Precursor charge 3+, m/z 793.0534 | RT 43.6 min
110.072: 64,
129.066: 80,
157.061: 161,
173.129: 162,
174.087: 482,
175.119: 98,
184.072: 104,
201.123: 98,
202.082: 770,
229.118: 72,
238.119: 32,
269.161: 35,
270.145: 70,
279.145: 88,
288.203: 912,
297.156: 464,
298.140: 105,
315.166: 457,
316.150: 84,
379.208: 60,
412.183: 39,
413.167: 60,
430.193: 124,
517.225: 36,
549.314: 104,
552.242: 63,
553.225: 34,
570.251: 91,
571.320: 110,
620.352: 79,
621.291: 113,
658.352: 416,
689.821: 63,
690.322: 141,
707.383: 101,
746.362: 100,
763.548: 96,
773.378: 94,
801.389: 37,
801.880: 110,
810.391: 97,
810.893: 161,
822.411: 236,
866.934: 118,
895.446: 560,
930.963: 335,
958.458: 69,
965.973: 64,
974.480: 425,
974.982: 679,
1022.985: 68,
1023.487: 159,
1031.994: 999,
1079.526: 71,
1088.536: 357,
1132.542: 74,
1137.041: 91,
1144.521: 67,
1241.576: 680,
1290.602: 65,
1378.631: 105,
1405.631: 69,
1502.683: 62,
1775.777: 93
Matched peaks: y1 +R at 175.119, y2 +I at 288.203, y5 +PAD at 571.320, y6 +S at 658.352, y7 +D at 773.378, y9 +NA at 958.458, y11 +GE at 1144.521, y12 +P at 1241.576, y12++ at 621.291, y13 +H at 1378.631, y13++ at 689.821, y14++ +L at 746.362, y15++ +Q at 810.391, y16++ +I at 866.934, y17++ +G at 895.446, y18++ +A at 930.963, y19++ +S at 974.480, y20++ +D at 1031.994, y21++ +I at 1088.536, b2 +NS at 202.082, b3 +I at 315.166, b4 +D at 430.193, b5 +S at 517.225, y15-H2O++ at 801.389, y15-NH3++ at 801.880, y19-NH3++ at 965.973, y20-H2O++ at 1022.985, y20-NH3++ at 1023.487, y21-H2O++ at 1079.526, b2-H2O at 184.072, b3-H2O at 297.156, b3-NH3 at 298.140, b4-H2O at 412.183, b4-NH3 at 413.167, b6-H2O at 570.251, a2 at 174.087, AG internal at 129.066, SI-CO internal at 173.129, SI internal at 201.123, ID internal at 229.118, SID internal at 316.150, QLH internal at 379.208, imm H at 110.072, y15++ isotope at 810.893, y19++ isotope at 974.982
Top hit: NSIDSAGIQLHPGENADSPADIR
Probability correct: 99%
Mods: none; Monoisotopic mass: 2376.1306 Da; Error: +3.3 ppm; Share of listed intensity explained: 86%; Organism: Homo sapiens

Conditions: Organism(s): Homo sapiens. U2OS cells expressing lysine-deficient SUMO (K0-SUMO); SUMO-conjugated proteins purified, digested with Lys-C, SUMO-modified peptides enriched, measured unfractionated and in fractions F0-F6 on a Q Exactive HF. Recorded for this sample: strain: U2OS; material: cells; extract: SUMO-modified peptides enriched; method: Q Exactive HF, fractionated; fraction: fraction 2. Ion dissociation was performed by HCD.